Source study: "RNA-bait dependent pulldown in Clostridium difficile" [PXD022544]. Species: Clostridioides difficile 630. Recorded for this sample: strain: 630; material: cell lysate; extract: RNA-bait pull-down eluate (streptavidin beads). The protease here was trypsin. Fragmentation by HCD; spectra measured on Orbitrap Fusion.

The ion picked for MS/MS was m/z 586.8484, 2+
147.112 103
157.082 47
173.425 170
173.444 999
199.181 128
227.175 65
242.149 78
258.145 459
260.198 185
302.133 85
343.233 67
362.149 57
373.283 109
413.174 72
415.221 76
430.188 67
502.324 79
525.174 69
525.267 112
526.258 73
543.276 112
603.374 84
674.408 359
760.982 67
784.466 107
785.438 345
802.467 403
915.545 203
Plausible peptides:
1. SGLIQATEILK	99%
Formula: C52H93N13O17; Monoisotopic mass: 1171.6812 Da; Precursor error: +0.9 ppm; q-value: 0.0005; From protein: PhoH-like protein (CD630_24411, Q182C7); Taxon: Clostridioides difficile; Residues whose order the peaks leave open: S1-L3
Labelled peaks: 258.145 b3 | 802.467 y7 | 674.408 y6 | 785.438 y7-NH3 | 915.545 y8 | 260.198 y2 | 199.181 int. LI-CO | 373.283 y3 | 784.466 y7-H2O | 147.112 y1 | 302.133 int. ATE | 603.374 y5 | 502.324 y4 | 242.149 int. IQ | 415.221 int. ATEI | 227.175 int. LI